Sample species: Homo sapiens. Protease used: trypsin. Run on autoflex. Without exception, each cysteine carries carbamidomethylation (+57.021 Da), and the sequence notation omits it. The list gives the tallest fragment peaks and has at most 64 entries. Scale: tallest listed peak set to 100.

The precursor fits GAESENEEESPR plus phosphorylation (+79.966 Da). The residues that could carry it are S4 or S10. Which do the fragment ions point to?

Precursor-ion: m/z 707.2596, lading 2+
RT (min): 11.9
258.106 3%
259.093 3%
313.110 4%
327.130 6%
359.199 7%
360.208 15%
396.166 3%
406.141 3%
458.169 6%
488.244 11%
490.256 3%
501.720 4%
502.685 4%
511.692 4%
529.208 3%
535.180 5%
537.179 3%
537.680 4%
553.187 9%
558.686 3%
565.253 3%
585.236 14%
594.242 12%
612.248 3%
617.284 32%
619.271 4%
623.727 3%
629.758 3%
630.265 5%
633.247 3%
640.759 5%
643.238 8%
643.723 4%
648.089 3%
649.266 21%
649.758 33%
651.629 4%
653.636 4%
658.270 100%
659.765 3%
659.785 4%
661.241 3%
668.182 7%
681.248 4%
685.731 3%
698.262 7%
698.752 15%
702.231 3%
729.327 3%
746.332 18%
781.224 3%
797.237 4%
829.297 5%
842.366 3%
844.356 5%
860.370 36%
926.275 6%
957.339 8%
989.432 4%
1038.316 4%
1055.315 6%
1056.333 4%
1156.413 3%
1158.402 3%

Modification site S4, peptide GAES(+79.97)ENEEESPR. It is S4, and not S10, that fits y5 at 617.284, y6 at 746.332 and y7 at 860.370.

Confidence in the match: 99%
Matched peaks: 258.11: b3; 259.09: internal EE; 327.13: b4-H3PO4; 359.20: y3; 488.24: y4; 594.24: y10-H3PO4 2+; 617.28: y5; 629.76: y11-H3PO4 2+; 643.24: y10 2+; 658.27: parent-H3PO4 2+; 668.18: b6; 698.26: parent-H2O 2+; 698.75: parent-NH3 2+; 746.33: y6; 797.24: b7; 842.37: y7-H2O; 860.37: y7; 926.28: b8; 957.34: b9-H3PO4; 989.43: y8; 1055.32: b9; 1156.41: y9